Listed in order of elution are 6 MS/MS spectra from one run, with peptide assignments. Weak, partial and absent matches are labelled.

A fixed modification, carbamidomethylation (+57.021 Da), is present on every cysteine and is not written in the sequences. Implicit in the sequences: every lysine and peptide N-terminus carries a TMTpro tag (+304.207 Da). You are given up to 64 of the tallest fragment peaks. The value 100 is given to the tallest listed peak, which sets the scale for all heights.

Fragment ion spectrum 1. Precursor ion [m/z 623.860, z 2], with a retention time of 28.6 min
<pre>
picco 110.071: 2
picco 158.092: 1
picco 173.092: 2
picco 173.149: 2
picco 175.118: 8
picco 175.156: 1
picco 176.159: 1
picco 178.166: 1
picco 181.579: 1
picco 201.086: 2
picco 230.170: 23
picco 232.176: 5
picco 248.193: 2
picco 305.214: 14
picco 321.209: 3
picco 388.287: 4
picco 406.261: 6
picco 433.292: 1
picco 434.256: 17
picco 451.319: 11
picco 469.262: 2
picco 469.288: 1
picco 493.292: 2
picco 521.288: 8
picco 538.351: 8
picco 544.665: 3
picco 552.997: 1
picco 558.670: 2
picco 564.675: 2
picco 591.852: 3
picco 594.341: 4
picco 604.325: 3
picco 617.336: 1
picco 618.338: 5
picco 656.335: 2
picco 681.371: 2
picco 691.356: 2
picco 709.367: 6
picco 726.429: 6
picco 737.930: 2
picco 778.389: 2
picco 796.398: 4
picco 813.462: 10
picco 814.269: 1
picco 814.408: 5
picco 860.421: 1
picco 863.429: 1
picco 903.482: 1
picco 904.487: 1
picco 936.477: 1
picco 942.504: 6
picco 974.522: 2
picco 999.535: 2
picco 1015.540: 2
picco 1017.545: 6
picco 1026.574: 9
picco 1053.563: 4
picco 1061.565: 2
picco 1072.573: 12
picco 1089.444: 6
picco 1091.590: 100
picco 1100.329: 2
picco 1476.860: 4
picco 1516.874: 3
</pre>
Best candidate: not identified

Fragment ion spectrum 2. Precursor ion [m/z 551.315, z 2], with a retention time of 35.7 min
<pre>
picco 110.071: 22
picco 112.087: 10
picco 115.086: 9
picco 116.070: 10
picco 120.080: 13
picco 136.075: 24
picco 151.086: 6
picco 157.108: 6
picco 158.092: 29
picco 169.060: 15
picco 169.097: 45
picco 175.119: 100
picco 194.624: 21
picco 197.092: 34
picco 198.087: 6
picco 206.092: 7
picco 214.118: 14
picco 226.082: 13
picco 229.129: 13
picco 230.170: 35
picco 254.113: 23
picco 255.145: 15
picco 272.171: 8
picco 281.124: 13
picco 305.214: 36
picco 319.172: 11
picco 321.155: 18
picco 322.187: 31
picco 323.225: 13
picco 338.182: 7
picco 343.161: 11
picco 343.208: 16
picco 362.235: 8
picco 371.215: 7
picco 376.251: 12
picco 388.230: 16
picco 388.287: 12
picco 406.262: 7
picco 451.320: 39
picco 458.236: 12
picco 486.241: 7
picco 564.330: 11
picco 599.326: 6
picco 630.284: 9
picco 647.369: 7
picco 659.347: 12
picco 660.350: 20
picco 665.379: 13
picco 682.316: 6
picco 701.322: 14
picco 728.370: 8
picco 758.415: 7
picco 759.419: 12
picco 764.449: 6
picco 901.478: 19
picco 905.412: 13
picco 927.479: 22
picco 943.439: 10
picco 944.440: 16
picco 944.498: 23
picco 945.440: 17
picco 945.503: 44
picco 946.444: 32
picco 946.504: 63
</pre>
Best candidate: TGTTVYR
Confidence: 70%
Other candidates: none close
Ion assignments:
mz,ion
175.119,y1
338.182,y2
406.262,b1
564.330,b3
665.379,b4
764.449,b5
157.108,y1-H2O
158.092,y1-NH3
321.155,y2-NH3
647.369,b4-H2O
112.087,immonium R-NH3
136.075,immonium Y
305.214,tag ion

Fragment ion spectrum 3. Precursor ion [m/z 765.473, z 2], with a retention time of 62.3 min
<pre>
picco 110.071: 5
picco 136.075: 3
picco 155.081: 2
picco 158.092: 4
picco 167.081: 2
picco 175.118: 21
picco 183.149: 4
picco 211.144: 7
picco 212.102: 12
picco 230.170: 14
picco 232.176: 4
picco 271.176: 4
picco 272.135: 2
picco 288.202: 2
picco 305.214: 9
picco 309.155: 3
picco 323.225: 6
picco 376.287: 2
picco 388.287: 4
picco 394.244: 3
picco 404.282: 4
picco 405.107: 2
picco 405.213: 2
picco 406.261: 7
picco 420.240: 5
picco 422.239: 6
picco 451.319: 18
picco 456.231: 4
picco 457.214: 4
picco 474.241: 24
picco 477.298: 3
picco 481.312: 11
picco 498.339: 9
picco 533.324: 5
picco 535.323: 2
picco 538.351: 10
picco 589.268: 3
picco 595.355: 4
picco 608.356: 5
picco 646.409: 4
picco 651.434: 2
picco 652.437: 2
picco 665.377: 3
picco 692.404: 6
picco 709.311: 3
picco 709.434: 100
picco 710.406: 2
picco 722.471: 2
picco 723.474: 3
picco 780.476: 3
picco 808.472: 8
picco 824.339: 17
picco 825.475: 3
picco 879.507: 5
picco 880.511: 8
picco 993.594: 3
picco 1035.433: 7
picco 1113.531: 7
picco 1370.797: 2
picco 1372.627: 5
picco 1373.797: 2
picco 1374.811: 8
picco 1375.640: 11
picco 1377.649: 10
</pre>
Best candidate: TTTTVAISK
Confidence: 85%
Other candidates: none close
Ion assignments:
mz,ion
451.319,y1
538.351,y2
651.434,y3
722.471,y4
406.261,b1
608.356,b3
808.472,b5
879.507,b6
780.476,a5
305.214,tag ion

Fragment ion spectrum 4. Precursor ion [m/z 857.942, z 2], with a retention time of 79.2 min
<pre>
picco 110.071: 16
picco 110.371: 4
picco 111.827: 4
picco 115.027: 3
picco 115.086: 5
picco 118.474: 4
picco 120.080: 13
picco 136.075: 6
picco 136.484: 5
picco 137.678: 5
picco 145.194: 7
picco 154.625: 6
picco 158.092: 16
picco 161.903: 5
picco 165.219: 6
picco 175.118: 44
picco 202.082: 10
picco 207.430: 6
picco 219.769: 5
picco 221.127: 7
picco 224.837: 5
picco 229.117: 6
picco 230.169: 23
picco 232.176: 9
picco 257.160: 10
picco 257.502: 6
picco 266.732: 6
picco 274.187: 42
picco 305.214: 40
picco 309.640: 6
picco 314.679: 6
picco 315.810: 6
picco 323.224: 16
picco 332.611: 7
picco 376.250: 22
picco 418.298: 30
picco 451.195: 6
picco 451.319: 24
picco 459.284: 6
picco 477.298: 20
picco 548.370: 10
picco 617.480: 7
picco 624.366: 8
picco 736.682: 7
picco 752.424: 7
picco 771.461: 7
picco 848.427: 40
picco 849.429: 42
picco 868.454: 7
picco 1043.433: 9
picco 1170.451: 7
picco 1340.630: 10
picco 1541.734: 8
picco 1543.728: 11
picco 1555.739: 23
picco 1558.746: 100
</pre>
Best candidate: ATFQDSNMLEVR
Confidence: 90%
Other candidates: none close
Ion assignments:
mz,ion
175.118,y1
274.187,y2
848.427,y7
376.250,b1
477.298,b2
624.366,b3
752.424,b4
158.092,y1-NH3
257.160,y2-NH3
459.284,b2-H2O
849.429,p-NH3²⁺
120.080,immonium F
305.214,tag ion

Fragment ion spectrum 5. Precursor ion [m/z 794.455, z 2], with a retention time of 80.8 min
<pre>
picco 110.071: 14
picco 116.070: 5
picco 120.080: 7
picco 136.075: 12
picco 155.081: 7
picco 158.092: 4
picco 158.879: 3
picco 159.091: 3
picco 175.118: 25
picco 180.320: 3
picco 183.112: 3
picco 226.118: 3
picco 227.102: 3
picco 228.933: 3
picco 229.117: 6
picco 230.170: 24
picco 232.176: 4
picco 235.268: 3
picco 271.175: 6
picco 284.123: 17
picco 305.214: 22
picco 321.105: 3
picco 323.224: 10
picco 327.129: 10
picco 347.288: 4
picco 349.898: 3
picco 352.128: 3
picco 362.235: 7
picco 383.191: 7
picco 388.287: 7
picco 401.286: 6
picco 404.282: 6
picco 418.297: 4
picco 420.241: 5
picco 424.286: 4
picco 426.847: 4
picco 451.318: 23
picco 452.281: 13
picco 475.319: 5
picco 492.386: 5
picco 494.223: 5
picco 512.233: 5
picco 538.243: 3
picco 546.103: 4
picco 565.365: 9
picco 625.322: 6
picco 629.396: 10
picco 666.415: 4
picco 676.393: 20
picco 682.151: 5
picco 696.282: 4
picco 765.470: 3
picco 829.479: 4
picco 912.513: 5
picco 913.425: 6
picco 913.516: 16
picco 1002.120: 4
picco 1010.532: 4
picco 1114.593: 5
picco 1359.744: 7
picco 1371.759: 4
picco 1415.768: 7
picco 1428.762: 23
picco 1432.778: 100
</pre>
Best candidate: GLSNPGEVEILR
Confidence: 80%
Other candidates: none close
Ion assignments:
mz,ion
175.118,y1
401.286,y3
629.396,y5
912.513,y8
362.235,b1
475.319,b2
676.393,b4
158.092,y1-NH3
271.175,y2-NH3
305.214,tag ion

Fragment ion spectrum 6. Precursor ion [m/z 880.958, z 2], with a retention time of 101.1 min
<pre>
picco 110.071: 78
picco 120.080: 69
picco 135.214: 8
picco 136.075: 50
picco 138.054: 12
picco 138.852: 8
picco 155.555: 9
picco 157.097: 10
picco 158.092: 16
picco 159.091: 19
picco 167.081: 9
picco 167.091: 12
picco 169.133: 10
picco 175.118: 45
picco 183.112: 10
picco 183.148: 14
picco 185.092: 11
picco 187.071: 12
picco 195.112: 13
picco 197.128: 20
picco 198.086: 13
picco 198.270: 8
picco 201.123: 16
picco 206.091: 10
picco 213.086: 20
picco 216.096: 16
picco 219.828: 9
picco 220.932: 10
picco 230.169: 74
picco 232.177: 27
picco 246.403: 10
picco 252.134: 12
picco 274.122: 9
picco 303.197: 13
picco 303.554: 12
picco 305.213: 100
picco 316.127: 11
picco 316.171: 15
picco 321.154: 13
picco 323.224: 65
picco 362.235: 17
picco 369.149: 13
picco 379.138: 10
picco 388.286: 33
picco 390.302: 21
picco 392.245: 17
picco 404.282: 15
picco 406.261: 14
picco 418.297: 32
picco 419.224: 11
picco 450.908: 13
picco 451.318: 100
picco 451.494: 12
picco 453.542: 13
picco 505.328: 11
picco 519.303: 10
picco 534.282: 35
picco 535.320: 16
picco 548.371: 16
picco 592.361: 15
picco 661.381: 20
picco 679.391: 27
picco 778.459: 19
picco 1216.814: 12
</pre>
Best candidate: no confident match

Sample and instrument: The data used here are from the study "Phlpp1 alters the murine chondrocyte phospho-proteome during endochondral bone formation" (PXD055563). The sample comes from Mus musculus. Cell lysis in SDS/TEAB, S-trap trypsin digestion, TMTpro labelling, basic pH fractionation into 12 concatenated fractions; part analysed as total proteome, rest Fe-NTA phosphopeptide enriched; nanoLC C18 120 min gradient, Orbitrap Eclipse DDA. Experimental condition: material: chondrocytes; extract: total protein (unenriched); fraction: 11. The protease here was trypsin.